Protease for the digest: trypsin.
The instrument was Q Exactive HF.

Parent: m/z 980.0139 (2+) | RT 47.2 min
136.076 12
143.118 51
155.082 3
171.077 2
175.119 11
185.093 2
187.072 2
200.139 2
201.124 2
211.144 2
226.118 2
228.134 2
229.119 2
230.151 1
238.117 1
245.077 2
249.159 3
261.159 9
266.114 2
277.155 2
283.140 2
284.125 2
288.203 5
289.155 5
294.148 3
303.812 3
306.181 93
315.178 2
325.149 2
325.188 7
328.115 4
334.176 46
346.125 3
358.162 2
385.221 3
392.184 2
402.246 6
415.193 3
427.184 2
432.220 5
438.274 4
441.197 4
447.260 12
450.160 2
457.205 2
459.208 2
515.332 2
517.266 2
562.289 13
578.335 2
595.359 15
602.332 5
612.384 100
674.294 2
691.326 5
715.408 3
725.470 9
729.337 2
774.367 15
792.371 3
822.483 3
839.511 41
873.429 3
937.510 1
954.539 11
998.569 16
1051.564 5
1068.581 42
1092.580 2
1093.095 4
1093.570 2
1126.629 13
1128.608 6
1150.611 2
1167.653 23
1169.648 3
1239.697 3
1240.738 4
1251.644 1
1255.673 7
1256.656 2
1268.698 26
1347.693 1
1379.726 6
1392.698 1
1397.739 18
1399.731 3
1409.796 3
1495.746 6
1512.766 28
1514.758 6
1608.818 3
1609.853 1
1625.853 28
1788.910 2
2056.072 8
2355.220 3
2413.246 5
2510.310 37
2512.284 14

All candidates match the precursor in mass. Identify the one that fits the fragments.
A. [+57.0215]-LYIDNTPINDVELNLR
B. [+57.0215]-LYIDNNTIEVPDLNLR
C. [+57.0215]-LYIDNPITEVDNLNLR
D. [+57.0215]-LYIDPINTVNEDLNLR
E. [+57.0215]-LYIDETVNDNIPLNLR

Candidate E. b and y ions matched: 11 for A, 12 for B, 11 for C, 12 for D and 20 for E.

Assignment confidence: 85%
Peak annotations: y5 (612.384), a2 (306.181), a1 (143.118), b2 (334.176), y9 (1068.581), y7 (839.511), y13 (1512.766), y14 (1625.853), y11 (1268.698), y10 (1167.653), y12 (1397.739), y5-NH3 (595.359), b6-H2O (774.367), b4 (562.289), b3 (447.260), imm. Y (136.076), y1 (175.119), y8 (954.539), y6 (725.470), internal NIP (325.188), y12-H2O (1379.726), y13-NH3 (1495.746), y3 (402.246), y9-NH3 (1051.564), y2 (288.203), b5 (691.326), internal DET-H2O (328.115), internal NIPL (438.274), y3-NH3 (385.221), internal YI-CO (249.159), internal DET (346.125), b7-H2O (873.429), y7-NH3 (822.483), b6 (792.371), y14-NH3 (1608.818), internal ID (229.119), internal DE (245.077), internal IDE (358.162), internal IP (211.144), y15 (1788.910), internal NDNI (457.205), internal YID (392.184), y4 (515.332), internal NI (228.134), internal IDET (459.208), internal NI-CO (200.139), internal TV (201.124), internal YI (277.155), y8-NH3 (937.510)